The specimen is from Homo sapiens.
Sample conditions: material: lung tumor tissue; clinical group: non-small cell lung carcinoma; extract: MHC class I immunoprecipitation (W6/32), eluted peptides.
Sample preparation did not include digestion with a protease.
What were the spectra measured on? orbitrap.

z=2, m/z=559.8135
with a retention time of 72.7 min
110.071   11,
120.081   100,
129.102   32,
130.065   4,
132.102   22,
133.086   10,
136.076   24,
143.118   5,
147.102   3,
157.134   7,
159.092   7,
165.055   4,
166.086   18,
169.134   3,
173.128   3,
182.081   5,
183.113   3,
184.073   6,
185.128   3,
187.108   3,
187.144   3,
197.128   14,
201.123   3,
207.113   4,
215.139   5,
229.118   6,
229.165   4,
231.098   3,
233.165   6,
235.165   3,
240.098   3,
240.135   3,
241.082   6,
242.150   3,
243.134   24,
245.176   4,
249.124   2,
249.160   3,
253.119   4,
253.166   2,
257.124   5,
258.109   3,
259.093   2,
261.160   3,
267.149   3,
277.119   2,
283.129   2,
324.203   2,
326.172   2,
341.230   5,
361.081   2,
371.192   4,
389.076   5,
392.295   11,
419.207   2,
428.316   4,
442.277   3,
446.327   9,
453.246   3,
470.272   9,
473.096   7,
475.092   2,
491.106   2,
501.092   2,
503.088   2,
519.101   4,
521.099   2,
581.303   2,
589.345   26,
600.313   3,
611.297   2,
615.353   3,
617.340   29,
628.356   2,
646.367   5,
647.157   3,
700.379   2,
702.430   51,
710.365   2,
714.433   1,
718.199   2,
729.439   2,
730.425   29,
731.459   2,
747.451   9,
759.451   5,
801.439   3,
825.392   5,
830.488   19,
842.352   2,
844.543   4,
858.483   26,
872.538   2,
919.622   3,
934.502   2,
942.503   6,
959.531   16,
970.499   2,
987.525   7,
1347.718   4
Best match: ALREFLQEL, confident
Modifications: none
Error: -0.6 ppm
Protein's organism: Homo sapiens
Stretches of unproven order: A1-L2
Matched peaks:
120.08	immonium F
132.10	y1+
157.13	a2+
185.13	b2+
243.13	y2-H2O+
324.20	b3-NH3+
341.23	b3+
371.19	y3-H2O+
442.28	a4+
453.25	b4-NH3+
470.27	b4+
589.35	a5+
600.31	b5-NH3+
617.34	b5+
702.43	a6+
730.43	b6+
830.49	a7+
858.48	b7+
934.50	y7+
959.53	a8+
970.50	b8-NH3+
987.53	b8+